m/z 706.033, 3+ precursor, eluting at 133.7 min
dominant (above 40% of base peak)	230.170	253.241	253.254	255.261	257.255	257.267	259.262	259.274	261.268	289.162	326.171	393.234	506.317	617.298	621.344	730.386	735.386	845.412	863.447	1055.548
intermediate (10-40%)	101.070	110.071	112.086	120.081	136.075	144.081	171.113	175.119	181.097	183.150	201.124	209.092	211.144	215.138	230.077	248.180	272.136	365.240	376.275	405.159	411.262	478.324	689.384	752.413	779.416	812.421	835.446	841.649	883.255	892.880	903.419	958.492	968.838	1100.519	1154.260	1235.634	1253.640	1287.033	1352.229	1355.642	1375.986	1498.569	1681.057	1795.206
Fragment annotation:
  101.070 imm Q
  112.086 imm R-NH3
  136.075 imm Y
  175.119 y1
  183.150 internal-PI-CO
  211.144 internal-PI
  230.077 internal-N[Deamidated]N
  230.170 whole tag
  272.136 y2-NH3
  289.162 y2
  326.171 internal-PID
  365.240 a1
  393.234 b1
  478.324 a2
  506.317 b2
  617.298 y5
  621.344 b3
  730.386 y6
  735.386 b4
  835.446 a5
  845.412 y7
  863.447 b5
  958.492 y8
  1055.548 y9
  1235.634 y11-H2O
  1253.640 y11
Shortlist:
#1 [TMT6plex]-YIN[Deamidated]NQPTPIDIVNN[Deamidated]NR: very likely
Modifications: a TMT 6/10/11-plex tag on the N-terminus, deamidation on N3 and deamidation on N14; Molecular formula: C89[13C]4H147N24[15N]O31; Share of listed intensity explained: 55%; Bonds covered: 12 of 15; Source protein: Hemicentin (MGAL_10B047027, A0A8B6FU41); Protein positions: 2191-2206; Protein's organism: Mytilus galloprovincialis; Residues the ladder does not order: P6-T7, V12-N14

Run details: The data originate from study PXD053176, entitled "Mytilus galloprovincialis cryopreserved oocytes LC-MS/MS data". The sample analysed here came from Mytilus galloprovincialis. Experimental condition: material: oocytes; multiplexed conditions: seawater control, DMSO 1.5 M, ethylene glycol 1.5 M, each cryoprotectant with flash freezing or monitored slow freezing; fraction: 3. Enzyme: trypsin. MS/MS acquired on LTQ Orbitrap Elite.